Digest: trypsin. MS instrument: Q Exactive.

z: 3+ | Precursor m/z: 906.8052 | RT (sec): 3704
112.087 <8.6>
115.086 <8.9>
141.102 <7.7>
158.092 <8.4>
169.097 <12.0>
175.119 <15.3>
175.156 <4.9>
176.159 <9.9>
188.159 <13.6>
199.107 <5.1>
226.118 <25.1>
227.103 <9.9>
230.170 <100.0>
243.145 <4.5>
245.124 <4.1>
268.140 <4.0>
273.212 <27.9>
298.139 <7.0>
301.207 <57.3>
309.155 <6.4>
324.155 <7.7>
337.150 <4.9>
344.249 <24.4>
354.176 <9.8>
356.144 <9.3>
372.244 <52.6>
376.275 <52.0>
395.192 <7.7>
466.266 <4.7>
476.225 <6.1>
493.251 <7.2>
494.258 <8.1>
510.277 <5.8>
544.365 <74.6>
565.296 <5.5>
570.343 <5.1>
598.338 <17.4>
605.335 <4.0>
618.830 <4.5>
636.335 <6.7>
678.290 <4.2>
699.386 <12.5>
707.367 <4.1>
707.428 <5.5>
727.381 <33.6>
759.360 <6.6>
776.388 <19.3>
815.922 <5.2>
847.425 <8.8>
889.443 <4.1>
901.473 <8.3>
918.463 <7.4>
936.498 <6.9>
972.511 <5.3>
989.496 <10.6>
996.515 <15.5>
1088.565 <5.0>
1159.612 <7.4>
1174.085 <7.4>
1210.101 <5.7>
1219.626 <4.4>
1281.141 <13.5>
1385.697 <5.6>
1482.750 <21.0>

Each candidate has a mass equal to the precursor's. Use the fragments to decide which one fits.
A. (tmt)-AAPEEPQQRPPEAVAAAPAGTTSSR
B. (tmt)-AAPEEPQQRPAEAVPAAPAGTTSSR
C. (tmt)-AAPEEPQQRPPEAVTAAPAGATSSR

(tmt)-AAPEEPQQRPPEAVAAAPAGTTSSR, choice A. Matching b and y ions: 18 for A, 14 for B and 14 for C.

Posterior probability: 99%
Assignments: {"R-NH3 immonium": 112.087, "int(AP-CO)": 141.102, "y1-NH3": 158.092, "int(AP)": 169.097, "y1": 175.119, "int(PE-CO)": 199.107, "int(PQ)": 226.118, "int(PE)": 227.103, "tag ion": 230.170, "y2-NH3": 245.124, "a1": 273.212, "int(APE)": 298.139, "b1": 301.207, "int(PPE)": 324.155, "a2": 344.249, "int(PQQ)": 354.176, "int(PEE)": 356.144, "b2": 372.244, "int(PPEA)": 395.192, "int(PPEAV)": 494.258, "int(PQQR)": 510.277, "int(PPEAVA)": 565.296, "a4": 570.343, "b4": 598.338, "b9²⁺": 618.830, "a5": 699.386, "b11-NH3²⁺": 707.367, "b5": 727.381, "y8-NH3": 759.360, "y8": 776.388, "b13²⁺": 815.922, "y9": 847.425, "y10": 918.463, "b16²⁺": 936.498, "y11": 989.496, "y20²⁺": 996.515, "y12": 1088.565, "y13": 1159.612, "y23²⁺": 1174.085, "b9-NH3": 1219.626, "y15": 1385.697, "y16": 1482.750}